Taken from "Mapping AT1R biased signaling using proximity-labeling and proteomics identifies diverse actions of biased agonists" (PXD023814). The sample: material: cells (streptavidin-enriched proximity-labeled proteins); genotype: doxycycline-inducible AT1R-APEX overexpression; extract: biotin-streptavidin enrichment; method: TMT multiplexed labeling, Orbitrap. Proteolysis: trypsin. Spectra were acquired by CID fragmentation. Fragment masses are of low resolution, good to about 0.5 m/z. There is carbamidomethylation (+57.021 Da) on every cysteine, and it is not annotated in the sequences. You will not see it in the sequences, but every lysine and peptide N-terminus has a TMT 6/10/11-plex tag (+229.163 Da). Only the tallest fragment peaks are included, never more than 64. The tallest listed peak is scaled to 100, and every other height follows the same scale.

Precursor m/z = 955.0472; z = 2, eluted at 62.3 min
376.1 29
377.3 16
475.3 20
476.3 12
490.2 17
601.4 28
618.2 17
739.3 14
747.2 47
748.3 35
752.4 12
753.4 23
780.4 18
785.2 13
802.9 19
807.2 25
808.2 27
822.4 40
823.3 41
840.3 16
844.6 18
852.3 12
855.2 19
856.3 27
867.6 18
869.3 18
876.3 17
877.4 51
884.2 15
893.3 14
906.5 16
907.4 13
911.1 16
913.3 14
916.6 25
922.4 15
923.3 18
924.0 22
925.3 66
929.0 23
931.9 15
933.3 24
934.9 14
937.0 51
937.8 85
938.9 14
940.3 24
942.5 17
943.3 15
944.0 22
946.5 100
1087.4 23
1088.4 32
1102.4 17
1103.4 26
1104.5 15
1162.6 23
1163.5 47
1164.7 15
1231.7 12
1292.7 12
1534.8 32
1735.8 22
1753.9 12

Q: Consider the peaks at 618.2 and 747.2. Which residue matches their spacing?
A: That is a gap of 129.0, so it matches glutamate (E) (residue mass 129.0).

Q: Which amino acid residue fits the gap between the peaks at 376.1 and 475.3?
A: The peaks are 99.2 apart, matching valine (V) with residue mass 99.1.

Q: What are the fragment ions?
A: y1 (376.1), y2 (475.3), b2 (490.2), b3-NH3 (601.4), b3 (618.2), b4 (747.2), y5 (822.4), b7 (1087.4), y8 (1162.6)

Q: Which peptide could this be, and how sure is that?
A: FLQEPQDAYIVK, probability 0.99

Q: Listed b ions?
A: b2, b3, b4 and b7.

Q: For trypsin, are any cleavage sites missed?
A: Zero.

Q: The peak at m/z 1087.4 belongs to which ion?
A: The ion b7 gives the peak at m/z 1087.4; it corresponds to the first 7 residues (FLQEPQD), charge 1+.

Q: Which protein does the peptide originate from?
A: Netrin receptor UNC5B (UNC5B, Q8IZJ1), residues 50 to 61.